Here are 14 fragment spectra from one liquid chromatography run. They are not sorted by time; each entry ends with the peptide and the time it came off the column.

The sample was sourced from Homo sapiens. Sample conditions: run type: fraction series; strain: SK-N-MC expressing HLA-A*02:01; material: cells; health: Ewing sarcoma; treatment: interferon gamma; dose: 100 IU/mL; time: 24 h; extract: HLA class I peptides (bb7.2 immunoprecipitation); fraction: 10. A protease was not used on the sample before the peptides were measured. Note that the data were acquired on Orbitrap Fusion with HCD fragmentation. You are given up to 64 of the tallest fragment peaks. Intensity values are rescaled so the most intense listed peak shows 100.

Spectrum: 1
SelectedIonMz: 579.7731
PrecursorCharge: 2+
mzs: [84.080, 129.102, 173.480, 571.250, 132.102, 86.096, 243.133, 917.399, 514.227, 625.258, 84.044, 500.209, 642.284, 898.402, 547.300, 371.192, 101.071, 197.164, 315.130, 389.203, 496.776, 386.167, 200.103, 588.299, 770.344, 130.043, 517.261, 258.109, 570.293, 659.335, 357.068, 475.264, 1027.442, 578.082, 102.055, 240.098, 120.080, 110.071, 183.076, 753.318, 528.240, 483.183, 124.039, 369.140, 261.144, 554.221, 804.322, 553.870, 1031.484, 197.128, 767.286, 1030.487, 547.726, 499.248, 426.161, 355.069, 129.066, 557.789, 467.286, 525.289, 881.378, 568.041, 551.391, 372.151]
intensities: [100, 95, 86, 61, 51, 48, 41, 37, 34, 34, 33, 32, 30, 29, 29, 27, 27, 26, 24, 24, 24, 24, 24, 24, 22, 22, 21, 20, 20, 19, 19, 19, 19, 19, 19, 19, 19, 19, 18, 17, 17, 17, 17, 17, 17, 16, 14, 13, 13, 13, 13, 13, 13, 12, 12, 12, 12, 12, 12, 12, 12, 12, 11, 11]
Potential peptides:
- AQDANAAQQEL: high
Explained peaks: 84.044 (Imm-E-H2O), 86.096 (Imm-L/I), 101.071 (Imm-Q), 102.055 (Imm-E), 132.102 (y1), 183.076 (b2-NH3), 200.103 (b2), 240.098 (internal QE-H2O), 243.133 (y2-H2O), 258.109 (internal QE), 261.144 (y2), 315.130 (b3), 369.140 (b4-NH3), 371.192 (y3-H2O), 372.151 (internal DANA), 386.167 (b4), 389.203 (y3), 483.183 (b5-NH3), 499.248 (y4-H2O), 500.209 (b5), 517.261 (y4), 554.221 (b6-NH3), 570.293 (y5-H2O), 571.250 (b6), 588.299 (y5), 625.258 (b7-NH3), 642.284 (b7), 659.335 (y6), 753.318 (b8-NH3), 770.344 (b8), 881.378 (b9-NH3), 898.402 (b9), 1027.442 (b10)
RT: 38.4 min

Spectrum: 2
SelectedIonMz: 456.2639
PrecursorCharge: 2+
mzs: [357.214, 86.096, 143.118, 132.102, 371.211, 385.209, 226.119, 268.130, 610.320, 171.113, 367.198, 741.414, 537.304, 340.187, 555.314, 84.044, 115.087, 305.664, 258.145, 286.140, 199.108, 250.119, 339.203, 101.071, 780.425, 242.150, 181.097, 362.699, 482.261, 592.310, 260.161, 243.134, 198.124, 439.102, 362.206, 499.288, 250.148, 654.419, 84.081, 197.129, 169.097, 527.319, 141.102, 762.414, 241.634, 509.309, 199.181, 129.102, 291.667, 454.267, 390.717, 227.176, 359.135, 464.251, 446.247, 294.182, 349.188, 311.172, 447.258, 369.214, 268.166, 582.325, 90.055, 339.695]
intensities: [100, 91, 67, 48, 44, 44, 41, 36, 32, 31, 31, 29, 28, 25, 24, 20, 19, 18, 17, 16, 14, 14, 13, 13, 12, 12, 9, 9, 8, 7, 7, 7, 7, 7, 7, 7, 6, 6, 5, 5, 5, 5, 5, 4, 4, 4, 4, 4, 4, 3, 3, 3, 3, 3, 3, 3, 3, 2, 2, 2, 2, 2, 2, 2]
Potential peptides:
- GLPTSVPQI: high
Explained peaks: 84.044 (Imm-Q-NH3), 86.096 (Imm-L/I), 101.071 (Imm-Q), 132.102 (y1), 143.118 (a2), 171.113 (b2), 181.097 (internal PT-H2O), 197.129 (internal VP), 198.124 (internal PQ-CO), 199.108 (internal PT), 226.119 (internal PQ), 242.150 (y2-H2O), 243.134 (y2-NH3), 260.161 (y2), 268.130 (internal PTS-H2O), 268.166 (b3), 286.140 (internal PTS), 339.203 (y3-H2O), 340.187 (y3-NH3), 357.214 (y3), 369.214 (b4), 385.209 (internal PTSV), 447.258 (prec-H2O 2+), 482.261 (internal PTSVP), 527.319 (a6), 537.304 (b6-H2O), 555.314 (b6), 610.320 (internal PTSVPQ), 741.414 (y7), 762.414 (b8-H2O), 780.425 (b8)
RT: 76.4 min

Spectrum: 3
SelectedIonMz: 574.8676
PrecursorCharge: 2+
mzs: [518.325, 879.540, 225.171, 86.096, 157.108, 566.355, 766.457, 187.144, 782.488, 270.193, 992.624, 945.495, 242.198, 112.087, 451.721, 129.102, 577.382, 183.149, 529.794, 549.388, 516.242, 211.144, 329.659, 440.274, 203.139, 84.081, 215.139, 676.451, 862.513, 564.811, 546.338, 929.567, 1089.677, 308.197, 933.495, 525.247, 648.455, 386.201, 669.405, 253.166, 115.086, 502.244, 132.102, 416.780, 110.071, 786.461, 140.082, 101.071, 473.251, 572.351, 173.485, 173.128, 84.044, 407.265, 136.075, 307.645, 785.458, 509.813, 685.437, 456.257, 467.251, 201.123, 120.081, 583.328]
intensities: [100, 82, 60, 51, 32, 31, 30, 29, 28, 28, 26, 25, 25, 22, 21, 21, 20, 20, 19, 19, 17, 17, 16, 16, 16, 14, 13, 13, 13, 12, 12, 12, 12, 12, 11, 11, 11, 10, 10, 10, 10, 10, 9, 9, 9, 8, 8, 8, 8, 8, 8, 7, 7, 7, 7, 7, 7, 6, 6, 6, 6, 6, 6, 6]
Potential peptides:
- RLPPIVRGGAI: high
Explained peaks: 86.096 (Imm-L/I), 112.087 (Imm-R-NH3), 132.102 (y1), 203.139 (y2), 242.198 (a2), 253.166 (b2-NH3), 270.193 (b2), 308.197 (internal LPP), 407.265 (internal PPIV), 416.780 (b7 2+), 440.274 (y9 2+), 456.257 (y5-NH3), 549.388 (a5), 566.355 (prec-NH3 2+), 572.351 (y6), 577.382 (b5), 648.455 (a6), 676.451 (b6), 685.437 (y7), 782.488 (y8), 862.513 (y9-NH3), 879.540 (y9), 929.567 (b9-NH3), 992.624 (y10)
RT: 52.9 min

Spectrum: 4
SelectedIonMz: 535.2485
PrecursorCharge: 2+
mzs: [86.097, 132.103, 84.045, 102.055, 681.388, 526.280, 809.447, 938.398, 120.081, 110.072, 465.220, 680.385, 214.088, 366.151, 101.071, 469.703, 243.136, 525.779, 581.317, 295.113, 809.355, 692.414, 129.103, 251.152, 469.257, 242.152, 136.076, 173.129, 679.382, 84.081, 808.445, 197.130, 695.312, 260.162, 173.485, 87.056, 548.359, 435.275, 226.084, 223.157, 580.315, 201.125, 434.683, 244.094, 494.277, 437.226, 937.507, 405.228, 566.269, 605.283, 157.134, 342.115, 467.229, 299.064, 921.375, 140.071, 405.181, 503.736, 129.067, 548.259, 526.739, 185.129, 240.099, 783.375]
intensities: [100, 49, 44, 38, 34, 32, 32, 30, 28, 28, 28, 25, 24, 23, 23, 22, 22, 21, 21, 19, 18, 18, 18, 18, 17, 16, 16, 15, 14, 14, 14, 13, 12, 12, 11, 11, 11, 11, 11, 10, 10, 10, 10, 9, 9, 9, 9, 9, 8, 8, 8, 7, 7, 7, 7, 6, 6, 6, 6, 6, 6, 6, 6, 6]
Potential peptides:
- FM[Oxidation]AVTENEL: high
Explained peaks: 84.045 (Imm-E-H2O), 86.097 (Imm-L/I), 87.056 (Imm-N), 102.055 (Imm-E), 120.081 (Imm-F), 132.103 (y1), 243.136 (y2-H2O), 295.113 (b2), 366.151 (b3), 437.226 (a4), 465.220 (b4), 526.739 (prec-NH3 2+), 548.259 (b5-H2O), 566.269 (b5), 605.283 (y5), 695.312 (b6), 809.355 (b7), 921.375 (b8-NH3), 938.398 (b8)
RT: 63.7 min

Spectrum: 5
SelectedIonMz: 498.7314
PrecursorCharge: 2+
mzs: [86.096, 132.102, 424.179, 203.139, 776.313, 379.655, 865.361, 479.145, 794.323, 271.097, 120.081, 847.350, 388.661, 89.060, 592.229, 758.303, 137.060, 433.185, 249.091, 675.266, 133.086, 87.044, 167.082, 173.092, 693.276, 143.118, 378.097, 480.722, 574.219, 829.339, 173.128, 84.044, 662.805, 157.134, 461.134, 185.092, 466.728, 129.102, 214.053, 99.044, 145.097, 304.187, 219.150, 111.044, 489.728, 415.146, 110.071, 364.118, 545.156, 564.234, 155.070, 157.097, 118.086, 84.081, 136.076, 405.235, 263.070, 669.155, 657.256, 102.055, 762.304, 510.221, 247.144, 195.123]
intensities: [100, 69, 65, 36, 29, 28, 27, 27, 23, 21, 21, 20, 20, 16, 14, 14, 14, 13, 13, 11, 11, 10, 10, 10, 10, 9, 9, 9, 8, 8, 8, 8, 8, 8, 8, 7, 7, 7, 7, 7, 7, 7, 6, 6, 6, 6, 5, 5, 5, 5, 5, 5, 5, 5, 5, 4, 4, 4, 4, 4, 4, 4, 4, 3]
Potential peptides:
- TM[Oxidation]DDLTTAL: high
Explained peaks: 86.096 (Imm-L/I), 132.102 (y1), 145.097 (internal TA-CO), 173.092 (internal TA), 185.092 (b2-CH4SO), 203.139 (y2), 249.091 (b2), 263.070 (internal M[Oxidation]D), 304.187 (y3), 364.118 (b3), 378.097 (internal M[Oxidation]DD), 405.235 (y4), 415.146 (b4-CH4SO), 461.134 (b4-H2O), 479.145 (b4), 489.728 (prec-H2O 2+), 564.234 (a5), 574.219 (b5-H2O), 592.229 (b5), 675.266 (b6-H2O), 693.276 (b6), 776.313 (b7-H2O), 794.323 (b7), 847.350 (b8-H2O), 865.361 (b8)
RT: 65.8 min

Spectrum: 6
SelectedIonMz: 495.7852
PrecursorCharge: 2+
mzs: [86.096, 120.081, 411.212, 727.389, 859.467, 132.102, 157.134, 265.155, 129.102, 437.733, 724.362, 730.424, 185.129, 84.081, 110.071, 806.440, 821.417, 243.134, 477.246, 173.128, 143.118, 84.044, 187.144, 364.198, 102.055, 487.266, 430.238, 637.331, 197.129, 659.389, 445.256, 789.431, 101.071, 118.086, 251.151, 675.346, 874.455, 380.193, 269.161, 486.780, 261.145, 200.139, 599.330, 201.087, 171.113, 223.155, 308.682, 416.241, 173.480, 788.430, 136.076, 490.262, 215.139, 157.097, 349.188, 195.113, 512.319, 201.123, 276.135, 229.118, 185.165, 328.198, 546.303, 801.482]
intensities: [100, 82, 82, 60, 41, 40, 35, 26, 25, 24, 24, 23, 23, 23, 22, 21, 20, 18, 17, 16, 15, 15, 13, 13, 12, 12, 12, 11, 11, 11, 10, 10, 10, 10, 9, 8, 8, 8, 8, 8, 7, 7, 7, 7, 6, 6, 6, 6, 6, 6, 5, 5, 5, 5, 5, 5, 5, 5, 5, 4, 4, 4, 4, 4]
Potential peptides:
- ALAKQFAEI: high
Explained peaks: 84.044 (Imm-E-H2O), 84.081 (Imm-K-NH3), 86.096 (Imm-L/I), 101.071 (Imm-Q), 102.055 (Imm-E), 120.081 (Imm-F), 132.102 (y1), 157.134 (a2), 185.129 (b2), 200.139 (internal AK), 201.087 (internal AE), 243.134 (y2-H2O), 261.145 (y2), 276.135 (internal QF), 328.198 (internal AKQ), 430.238 (b8 2+), 486.780 (prec-H2O 2+), 487.266 (prec-NH3 2+), 512.319 (b5), 659.389 (b6), 730.424 (b7), 788.430 (y7-H2O), 806.440 (y7), 859.467 (b8)
Probably mixed in: GLPSFSREV, 2+, precursor 496.26. Ions: 118.086 (y1), 171.113 (b2), 490.262 (y4), 637.331 (y5), 724.362 (y6), 821.417 (y7)
RT: 56.5 min

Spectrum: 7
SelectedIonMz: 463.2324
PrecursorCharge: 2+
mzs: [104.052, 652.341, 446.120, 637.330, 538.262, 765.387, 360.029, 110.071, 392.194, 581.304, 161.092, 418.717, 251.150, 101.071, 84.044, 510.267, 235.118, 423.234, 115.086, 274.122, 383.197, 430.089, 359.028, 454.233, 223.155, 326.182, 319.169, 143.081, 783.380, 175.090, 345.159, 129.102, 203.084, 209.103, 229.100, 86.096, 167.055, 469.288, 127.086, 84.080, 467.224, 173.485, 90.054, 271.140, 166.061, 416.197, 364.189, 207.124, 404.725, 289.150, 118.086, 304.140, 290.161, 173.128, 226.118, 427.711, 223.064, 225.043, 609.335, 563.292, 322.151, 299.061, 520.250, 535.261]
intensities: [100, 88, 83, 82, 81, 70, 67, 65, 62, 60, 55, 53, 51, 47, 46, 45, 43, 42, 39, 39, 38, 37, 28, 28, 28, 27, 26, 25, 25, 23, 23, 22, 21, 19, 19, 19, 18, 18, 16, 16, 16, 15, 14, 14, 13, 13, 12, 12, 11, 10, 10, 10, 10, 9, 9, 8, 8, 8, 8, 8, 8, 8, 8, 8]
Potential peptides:
- AAMAASPHAV: high
Explained peaks: 104.052 (Imm-M), 110.071 (Imm-H), 115.086 (a2), 118.086 (y1), 143.081 (b2), 274.122 (b3), 304.140 (internal SPH-H2O), 322.151 (internal SPH), 326.182 (y3), 345.159 (b4), 392.194 (y8 2+), 416.197 (b5), 423.234 (y4), 427.711 (y9 2+), 510.267 (y5), 563.292 (y6-H2O), 581.304 (y6), 652.341 (y7), 783.380 (y8)
Probably mixed in: HLSEAVQAA, 2+, precursor 463.24. Ions: 90.054 (y1), 161.092 (y2), 251.150 (b2), 289.150 (y3), 467.224 (b4), 538.262 (b5), 637.330 (b6), 765.387 (b7)
RT: 29.1 min

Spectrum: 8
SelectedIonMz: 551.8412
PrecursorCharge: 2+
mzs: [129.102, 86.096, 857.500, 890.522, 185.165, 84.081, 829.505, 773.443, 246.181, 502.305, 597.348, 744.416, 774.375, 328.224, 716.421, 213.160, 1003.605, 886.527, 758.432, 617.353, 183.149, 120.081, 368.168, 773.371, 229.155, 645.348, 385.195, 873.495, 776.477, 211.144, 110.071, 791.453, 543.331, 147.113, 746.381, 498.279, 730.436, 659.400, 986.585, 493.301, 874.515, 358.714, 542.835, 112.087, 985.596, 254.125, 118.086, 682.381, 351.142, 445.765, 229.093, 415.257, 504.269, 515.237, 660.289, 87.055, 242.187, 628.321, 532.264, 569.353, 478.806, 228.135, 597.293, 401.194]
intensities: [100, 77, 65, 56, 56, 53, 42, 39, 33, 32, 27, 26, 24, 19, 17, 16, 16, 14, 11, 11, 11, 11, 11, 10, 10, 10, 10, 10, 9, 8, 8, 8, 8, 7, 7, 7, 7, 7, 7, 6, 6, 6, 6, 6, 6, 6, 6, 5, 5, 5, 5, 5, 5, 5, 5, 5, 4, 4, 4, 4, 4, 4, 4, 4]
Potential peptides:
- VLNNRFIKV: high
Explained peaks: 84.081 (Imm-K-NH3), 86.096 (Imm-L/I), 87.055 (Imm-N), 112.087 (Imm-R-NH3), 118.086 (y1), 120.081 (Imm-F), 185.165 (a2), 213.160 (b2), 228.135 (internal LN), 229.093 (internal NN), 229.155 (y2-NH3), 242.187 (internal IK), 246.181 (y2), 385.195 (internal NNR), 445.765 (y7 2+), 493.301 (b8 2+), 498.279 (internal LNNR), 502.305 (y8 2+), 532.264 (internal NNRF), 542.835 (prec-H2O 2+), 543.331 (prec-NH3 2+), 569.353 (a5), 597.348 (b5), 716.421 (a6), 744.416 (b6), 776.477 (y6), 829.505 (a7), 857.500 (b7), 873.495 (y7-NH3), 890.522 (y7), 985.596 (b8), 986.585 (y8-NH3), 1003.605 (y8)
RT: 49.6 min

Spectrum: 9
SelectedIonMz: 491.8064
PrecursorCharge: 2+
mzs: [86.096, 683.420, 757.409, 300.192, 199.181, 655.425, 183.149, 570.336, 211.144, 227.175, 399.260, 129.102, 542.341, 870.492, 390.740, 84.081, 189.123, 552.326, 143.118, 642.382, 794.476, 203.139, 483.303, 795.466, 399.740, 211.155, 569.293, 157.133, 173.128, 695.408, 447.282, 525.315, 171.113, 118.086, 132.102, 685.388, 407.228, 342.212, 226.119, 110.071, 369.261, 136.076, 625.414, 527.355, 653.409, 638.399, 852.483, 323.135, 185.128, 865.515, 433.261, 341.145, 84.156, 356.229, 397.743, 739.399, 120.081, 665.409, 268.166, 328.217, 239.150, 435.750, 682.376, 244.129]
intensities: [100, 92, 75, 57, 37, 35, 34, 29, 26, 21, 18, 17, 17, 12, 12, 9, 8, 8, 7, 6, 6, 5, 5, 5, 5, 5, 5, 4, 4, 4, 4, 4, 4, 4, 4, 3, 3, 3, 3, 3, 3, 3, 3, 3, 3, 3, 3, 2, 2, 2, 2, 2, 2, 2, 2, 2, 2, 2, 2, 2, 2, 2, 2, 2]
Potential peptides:
- RVINSIPLA: high
Explained peaks: 86.096 (Imm-L/I), 183.149 (internal IP-CO), 185.128 (y2-H2O), 203.139 (y2), 211.144 (internal IP), 239.150 (b2-NH3), 300.192 (y3), 342.212 (b6 2+), 369.261 (b3), 390.740 (b7 2+), 447.282 (b8 2+), 483.303 (b4), 542.341 (a5), 552.326 (b5-H2O), 570.336 (b5), 655.425 (a6), 665.409 (b6-H2O), 683.420 (b6)
Probably mixed in: IIDDKPIGL, 2+, precursor 492.29. Ions: 132.102 (y1), 189.123 (y2), 227.175 (b2), 399.260 (y4), 527.355 (y5), 642.382 (y6), 682.376 (b6), 757.409 (y7), 795.466 (b7), 852.483 (b8), 870.492 (y8)
RT: 59.5 min

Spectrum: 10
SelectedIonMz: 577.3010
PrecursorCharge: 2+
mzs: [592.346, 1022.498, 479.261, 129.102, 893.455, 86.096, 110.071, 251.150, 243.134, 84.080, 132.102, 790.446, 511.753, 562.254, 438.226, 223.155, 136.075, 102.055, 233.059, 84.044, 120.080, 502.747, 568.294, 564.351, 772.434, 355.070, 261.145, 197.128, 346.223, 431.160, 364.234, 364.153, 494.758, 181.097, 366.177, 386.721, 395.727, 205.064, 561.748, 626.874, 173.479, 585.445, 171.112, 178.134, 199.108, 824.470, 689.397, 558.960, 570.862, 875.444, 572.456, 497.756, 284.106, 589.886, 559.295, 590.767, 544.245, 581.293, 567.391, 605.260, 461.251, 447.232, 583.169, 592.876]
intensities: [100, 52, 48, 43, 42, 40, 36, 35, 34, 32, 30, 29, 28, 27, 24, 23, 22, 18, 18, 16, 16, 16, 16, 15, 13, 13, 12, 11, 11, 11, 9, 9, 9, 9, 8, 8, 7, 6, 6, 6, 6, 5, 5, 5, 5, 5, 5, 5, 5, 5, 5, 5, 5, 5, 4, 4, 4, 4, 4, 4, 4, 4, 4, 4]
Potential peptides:
- HLIDLPTCEL: high
Explained peaks: 84.044 (Imm-E-H2O), 86.096 (Imm-L/I), 102.055 (Imm-E), 110.071 (Imm-H), 132.102 (y1), 171.112 (internal PT-CO), 181.097 (internal PT-H2O), 199.108 (internal PT), 205.064 (internal TC), 223.155 (a2), 233.059 (internal CE), 243.134 (y2-H2O), 251.150 (b2), 261.145 (y2), 346.223 (b3-H2O), 364.153 (y3), 364.234 (b3), 386.721 (b7-H2O 2+), 395.727 (b7 2+), 431.160 (internal PTCE), 438.226 (b8-H2O 2+), 447.232 (b8 2+), 461.251 (b4-H2O), 479.261 (b4), 502.747 (b9-H2O 2+), 511.753 (b9 2+), 544.245 (y5-H2O), 562.254 (y5), 564.351 (a5), 568.294 (prec-H2O 2+), 592.346 (b5), 689.397 (b6), 772.434 (b7-H2O), 790.446 (b7), 875.444 (b8-H2O), 893.455 (b8), 1022.498 (b9)
RT: 88.0 min

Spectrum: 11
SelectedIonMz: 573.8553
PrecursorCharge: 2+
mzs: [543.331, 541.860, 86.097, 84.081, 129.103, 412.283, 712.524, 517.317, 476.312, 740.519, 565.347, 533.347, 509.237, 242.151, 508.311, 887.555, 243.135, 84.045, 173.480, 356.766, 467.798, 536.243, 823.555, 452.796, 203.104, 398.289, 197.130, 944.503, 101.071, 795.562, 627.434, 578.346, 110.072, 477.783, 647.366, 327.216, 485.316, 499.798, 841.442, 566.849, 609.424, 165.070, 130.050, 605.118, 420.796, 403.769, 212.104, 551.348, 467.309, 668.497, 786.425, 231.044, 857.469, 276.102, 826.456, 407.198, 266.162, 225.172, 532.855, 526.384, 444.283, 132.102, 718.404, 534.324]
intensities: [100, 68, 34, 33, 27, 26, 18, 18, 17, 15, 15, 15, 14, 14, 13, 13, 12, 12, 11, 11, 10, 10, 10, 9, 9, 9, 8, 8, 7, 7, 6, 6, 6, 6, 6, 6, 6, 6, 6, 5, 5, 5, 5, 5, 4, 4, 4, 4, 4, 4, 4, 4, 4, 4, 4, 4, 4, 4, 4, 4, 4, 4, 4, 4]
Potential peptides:
- KIRKTIM[Oxidation]QL: high
Explained peaks: 84.045 (Imm-Q-NH3), 84.081 (Imm-K-NH3), 86.097 (Imm-L/I), 101.071 (Imm-Q), 132.102 (y1), 242.151 (y2-H2O), 243.135 (y2-NH3), 398.289 (b3), 407.198 (y3), 444.283 (b7 2+), 499.798 (b8-NH3 2+), 508.311 (b8 2+), 526.384 (b4), 541.860 (prec-CH4SO 2+), 565.347 (prec-NH3 2+), 609.424 (b5-H2O), 627.434 (b5), 712.524 (a6), 740.519 (b6), 823.555 (b7-CH4SO), 887.555 (b7)
RT: 31.6 min

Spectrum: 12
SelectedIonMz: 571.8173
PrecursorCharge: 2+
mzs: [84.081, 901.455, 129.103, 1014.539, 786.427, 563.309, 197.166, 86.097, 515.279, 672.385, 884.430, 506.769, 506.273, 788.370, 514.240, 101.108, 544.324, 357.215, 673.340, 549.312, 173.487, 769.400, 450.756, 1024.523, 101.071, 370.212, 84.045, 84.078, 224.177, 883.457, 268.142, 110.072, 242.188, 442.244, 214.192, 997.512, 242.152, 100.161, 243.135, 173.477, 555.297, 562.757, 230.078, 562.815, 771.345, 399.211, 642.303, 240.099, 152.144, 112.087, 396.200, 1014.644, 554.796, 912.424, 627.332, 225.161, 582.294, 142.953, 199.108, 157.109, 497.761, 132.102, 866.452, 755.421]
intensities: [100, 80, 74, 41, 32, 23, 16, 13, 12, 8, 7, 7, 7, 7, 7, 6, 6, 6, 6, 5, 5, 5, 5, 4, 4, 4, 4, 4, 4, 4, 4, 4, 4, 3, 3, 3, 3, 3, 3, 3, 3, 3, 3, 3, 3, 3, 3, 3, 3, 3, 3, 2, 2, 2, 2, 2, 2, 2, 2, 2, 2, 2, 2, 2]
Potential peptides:
- KIDNQRQQL: high
Explained peaks: 84.045 (Imm-Q-NH3), 84.081 (Imm-K-NH3), 86.097 (Imm-L/I), 101.071 (Imm-Q), 101.108 (a1), 112.087 (Imm-R-NH3), 132.102 (y1), 214.192 (a2), 224.177 (b2-H2O), 225.161 (b2-NH3), 230.078 (internal DN), 242.152 (y2-H2O), 242.188 (b2), 243.135 (y2-NH3), 357.215 (b3), 370.212 (y3-H2O), 399.211 (internal NQR), 442.244 (b7 2+), 497.761 (b8-NH3 2+), 506.273 (b8 2+), 514.240 (internal DNQR), 544.324 (y4), 562.815 (prec-H2O 2+), 563.309 (prec-NH3 2+), 582.294 (b5-NH3), 672.385 (y5), 755.421 (b6), 769.400 (y6-NH3), 786.427 (y6), 866.452 (b7-NH3), 884.430 (y7-NH3), 901.455 (y7), 997.512 (y8-NH3), 1014.539 (y8)
RT: 22.9 min

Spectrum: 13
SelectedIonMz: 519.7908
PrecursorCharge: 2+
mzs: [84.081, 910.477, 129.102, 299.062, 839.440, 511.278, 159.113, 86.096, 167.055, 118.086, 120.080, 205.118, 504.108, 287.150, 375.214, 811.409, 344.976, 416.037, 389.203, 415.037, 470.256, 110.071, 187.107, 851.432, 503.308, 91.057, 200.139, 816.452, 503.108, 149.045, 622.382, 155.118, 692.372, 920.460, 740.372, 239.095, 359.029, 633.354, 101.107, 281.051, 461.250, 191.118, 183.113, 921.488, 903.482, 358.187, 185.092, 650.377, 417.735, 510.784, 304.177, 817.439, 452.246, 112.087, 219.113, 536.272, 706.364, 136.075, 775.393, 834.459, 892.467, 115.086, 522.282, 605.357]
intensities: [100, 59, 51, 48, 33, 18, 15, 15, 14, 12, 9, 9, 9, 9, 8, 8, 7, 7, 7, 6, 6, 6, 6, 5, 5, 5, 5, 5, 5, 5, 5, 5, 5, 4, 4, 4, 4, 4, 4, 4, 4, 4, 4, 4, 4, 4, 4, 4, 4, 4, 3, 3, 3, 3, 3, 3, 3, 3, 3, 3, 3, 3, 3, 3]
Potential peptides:
- KAFRFPSSV: high
Explained peaks: 84.081 (Imm-K-NH3), 101.107 (a1), 112.087 (Imm-R-NH3), 118.086 (y1), 120.080 (Imm-F), 183.113 (b2-NH3), 187.107 (y2-H2O), 200.139 (b2), 205.118 (y2), 375.214 (internal AFR), 389.203 (y4), 417.735 (b7 2+), 452.246 (b8-H2O 2+), 461.250 (b8 2+), 503.308 (b4), 510.784 (prec-H2O 2+), 511.278 (prec-NH3 2+), 522.282 (internal AFRF), 536.272 (y5), 622.382 (a5), 633.354 (b5-NH3), 650.377 (b5), 692.372 (y6), 816.452 (b7-H2O), 817.439 (b7-NH3), 834.459 (b7), 839.440 (y7), 892.467 (y8-H2O), 903.482 (b8-H2O), 910.477 (y8), 921.488 (b8)
RT: 49.5 min

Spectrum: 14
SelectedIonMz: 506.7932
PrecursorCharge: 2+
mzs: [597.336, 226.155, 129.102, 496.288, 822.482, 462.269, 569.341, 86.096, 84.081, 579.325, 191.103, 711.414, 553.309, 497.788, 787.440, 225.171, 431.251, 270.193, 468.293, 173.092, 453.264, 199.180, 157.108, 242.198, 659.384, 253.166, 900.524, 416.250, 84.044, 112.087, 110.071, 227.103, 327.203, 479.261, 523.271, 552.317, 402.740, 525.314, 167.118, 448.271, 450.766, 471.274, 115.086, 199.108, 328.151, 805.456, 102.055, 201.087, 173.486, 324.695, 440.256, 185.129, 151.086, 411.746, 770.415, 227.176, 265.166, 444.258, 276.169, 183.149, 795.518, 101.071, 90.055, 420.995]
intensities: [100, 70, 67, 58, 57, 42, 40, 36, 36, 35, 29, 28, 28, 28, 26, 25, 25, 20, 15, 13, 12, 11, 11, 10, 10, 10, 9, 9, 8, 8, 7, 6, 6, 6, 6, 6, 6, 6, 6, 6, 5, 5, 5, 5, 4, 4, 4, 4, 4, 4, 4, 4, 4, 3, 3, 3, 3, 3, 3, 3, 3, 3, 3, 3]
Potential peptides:
- RLPETPKTA: high
Explained peaks: 84.044 (Imm-E-H2O), 84.081 (Imm-K-NH3), 86.096 (Imm-L/I), 90.055 (y1), 102.055 (Imm-E), 112.087 (Imm-R-NH3), 173.092 (y2-H2O), 191.103 (y2), 199.108 (internal TP), 226.155 (internal PK), 227.103 (internal PE), 242.198 (a2), 253.166 (b2-NH3), 270.193 (b2), 327.203 (internal TPK), 328.151 (internal PET), 402.740 (b7-H2O 2+), 411.746 (b7 2+), 416.250 (y4), 453.264 (b8-H2O 2+), 462.269 (b8 2+), 468.293 (a4), 479.261 (b4-NH3), 496.288 (b4), 497.788 (prec-H2O 2+), 569.341 (a5), 579.325 (b5-H2O), 597.336 (b5), 805.456 (b7-NH3), 822.482 (b7)
Probably mixed in: ILQGRVKEA, 2+, precursor 507.31. Ions: 227.176 (b2), 659.384 (y6), 787.440 (y7), 795.518 (b7), 900.524 (y8)
RT: 25.6 min